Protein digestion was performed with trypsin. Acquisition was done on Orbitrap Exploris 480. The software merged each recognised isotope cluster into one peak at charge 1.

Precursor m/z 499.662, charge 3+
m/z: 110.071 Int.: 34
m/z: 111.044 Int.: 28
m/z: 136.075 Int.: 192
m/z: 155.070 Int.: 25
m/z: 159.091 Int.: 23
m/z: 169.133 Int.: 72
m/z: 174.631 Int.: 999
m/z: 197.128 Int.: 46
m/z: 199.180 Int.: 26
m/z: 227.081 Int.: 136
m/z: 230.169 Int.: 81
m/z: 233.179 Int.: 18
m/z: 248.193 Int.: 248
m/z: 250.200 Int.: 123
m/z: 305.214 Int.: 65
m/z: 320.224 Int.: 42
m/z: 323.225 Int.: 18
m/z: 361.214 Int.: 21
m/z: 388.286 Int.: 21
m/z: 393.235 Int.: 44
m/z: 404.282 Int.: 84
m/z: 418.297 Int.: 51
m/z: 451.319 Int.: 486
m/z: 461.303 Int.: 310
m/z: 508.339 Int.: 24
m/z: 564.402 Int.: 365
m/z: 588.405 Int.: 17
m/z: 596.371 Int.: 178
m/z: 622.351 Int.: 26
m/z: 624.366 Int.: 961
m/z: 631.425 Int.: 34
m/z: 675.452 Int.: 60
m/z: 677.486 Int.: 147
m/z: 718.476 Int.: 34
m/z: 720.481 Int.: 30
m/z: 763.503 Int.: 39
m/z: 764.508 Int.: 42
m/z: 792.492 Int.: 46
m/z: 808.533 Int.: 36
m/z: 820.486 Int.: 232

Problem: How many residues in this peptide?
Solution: Peptide length = 8 residues.

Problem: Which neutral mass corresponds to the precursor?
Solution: (m/z − 1.00728) × 3 = 1495.964 Da.

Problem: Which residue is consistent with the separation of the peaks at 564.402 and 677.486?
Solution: For a gap of 113.084, the match is leucine or isoleucine (L/I), with residue mass 113.084.

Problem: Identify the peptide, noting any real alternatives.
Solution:
#1 [+304.2071]-VGYPVIIK[+304.2071], probability 99%

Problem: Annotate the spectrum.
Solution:
  136.075 immonium Y
  169.133 int. PV-CO
  197.128 int. PV
  305.214 cleaved tag
  404.282 b1
  451.319 y1
  461.303 b2
  564.402 y2
  596.371 a3
  624.366 b3
  677.486 y3
  792.492 a5
  820.486 b5

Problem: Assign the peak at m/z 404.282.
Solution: The peak at m/z 404.282 is the ion b1, which here means the first residue (V), charge 1+.

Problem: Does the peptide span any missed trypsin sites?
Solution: Count: 0.